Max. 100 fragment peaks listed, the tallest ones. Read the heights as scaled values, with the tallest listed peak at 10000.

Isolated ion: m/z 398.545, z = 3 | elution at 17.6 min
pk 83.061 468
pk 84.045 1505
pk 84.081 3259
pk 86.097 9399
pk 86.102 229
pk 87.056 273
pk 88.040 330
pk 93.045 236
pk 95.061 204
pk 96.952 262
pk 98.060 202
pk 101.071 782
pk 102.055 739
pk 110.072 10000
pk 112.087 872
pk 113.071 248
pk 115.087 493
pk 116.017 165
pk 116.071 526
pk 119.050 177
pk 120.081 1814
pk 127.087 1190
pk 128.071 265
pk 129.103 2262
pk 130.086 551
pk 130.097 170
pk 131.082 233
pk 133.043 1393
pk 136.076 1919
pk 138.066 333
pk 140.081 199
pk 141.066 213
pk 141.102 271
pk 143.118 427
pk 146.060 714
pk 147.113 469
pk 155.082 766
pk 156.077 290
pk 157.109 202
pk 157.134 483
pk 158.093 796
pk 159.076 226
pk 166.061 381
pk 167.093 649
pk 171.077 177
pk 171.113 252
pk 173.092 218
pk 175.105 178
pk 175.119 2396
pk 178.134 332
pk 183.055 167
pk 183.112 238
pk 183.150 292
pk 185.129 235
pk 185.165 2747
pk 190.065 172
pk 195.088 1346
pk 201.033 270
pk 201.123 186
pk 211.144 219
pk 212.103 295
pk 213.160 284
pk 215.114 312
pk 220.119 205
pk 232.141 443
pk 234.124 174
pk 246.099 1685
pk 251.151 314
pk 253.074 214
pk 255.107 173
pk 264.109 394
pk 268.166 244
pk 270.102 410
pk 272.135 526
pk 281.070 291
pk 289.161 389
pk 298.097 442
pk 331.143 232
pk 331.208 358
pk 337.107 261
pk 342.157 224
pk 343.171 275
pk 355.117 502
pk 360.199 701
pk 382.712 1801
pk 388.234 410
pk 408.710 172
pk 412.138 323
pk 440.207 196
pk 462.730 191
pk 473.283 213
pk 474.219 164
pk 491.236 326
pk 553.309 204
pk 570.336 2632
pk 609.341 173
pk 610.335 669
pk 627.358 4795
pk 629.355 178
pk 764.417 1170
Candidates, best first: {"VLGC(+57.02)HGPLANR": "very high"}
Modified residues: carbamidomethylation on C4
Explained intensity: 64%
Bond coverage: 9 of 10
Order not fixed by the main ion series: V1-L2
Annotated peaks: 175.119 y1, 289.161 y2, 360.199 y3, 473.283 y4, 570.336 y5, 627.358 y6, 764.417 y7, 382.712 y7^2, 462.730 y8^2, 491.236 y9^2, 213.160 b2, 157.109 y1-H2O, 158.093 y1-NH3, 272.135 y2-NH3, 343.171 y3-NH3, 553.309 y5-NH3, 610.335 y6-NH3, 408.710 b8-H2O^2, 185.165 a2, 127.087 internal GP-CO, 143.118 internal LG-CO, 155.082 internal GP, 157.134 internal LA-CO, 167.093 internal HG-CO, 171.113 internal LG, 183.150 internal PL-CO, 185.129 internal LA, 195.088 internal HG, 211.144 internal PL, 268.166 internal GPL, 270.102 internal C(+57.02)H-CO, 298.097 internal C(+57.02)H, 331.143 internal LGC(+57.02), 355.117 internal GC(+57.02)H, 412.138 internal GC(+57.02)HG, 86.097 imm. L/I, 87.056 imm. N, 110.072 imm. H, 112.087 imm. R-NH3, 133.043 imm. C(cam)

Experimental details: The proteins underwent trypsin digestion. Fragmented by HCD.